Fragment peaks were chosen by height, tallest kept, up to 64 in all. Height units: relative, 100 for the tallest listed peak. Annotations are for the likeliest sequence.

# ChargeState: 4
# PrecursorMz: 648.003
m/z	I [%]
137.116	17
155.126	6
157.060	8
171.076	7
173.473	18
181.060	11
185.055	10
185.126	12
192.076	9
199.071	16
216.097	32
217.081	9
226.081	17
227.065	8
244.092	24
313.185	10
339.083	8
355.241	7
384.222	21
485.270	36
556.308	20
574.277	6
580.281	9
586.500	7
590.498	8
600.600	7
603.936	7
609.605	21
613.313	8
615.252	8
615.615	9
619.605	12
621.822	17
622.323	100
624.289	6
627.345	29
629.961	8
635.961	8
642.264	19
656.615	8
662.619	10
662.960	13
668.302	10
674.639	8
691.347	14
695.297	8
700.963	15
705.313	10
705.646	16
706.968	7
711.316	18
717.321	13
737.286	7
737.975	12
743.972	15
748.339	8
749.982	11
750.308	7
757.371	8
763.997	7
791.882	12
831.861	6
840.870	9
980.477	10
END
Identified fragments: 185.126 is y1; 313.185 is y2; 384.222 is y3; 485.270 is y4; 556.308 is y5; 627.345 is y6; 980.477 is y9; 622.323 is y11++; 244.092 is b2; 613.313 is y11-H2O++; 757.371 is y14-H3PO4++; 840.870 is y15-H3PO4++; 226.081 is b2-H2O; 227.065 is b2-NH3; 216.097 is a2; 199.071 is internal-SE-H2O; 217.081 is internal-SE
Potential peptides:
- NEEDEGHS[Phospho]NSS[Phospho]PR[Label:13C(6)15N(4)]HSEAATAQR[Label:13C(6)15N(4)] - 0.80
- NEEDEGHSNS[Phospho]S[Phospho]PR[Label:13C(6)15N(4)]HSEAATAQR[Label:13C(6)15N(4)] - 0.10
- NEEDEGHS[Phospho]NS[Phospho]SPR[Label:13C(6)15N(4)]HSEAATAQR[Label:13C(6)15N(4)] - 0.05
Too few site-determining ions to place the modification firmly.
Protein match: Heterogeneous nuclear ribonucleoprotein D0 (HNRNPD, Q14103); Protein positions: 73-94

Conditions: The sample was obtained from Homo sapiens. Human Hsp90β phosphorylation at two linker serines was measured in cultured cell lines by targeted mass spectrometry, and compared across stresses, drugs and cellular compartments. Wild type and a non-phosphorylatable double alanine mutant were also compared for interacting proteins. Spectra from Orbitrap Fusion.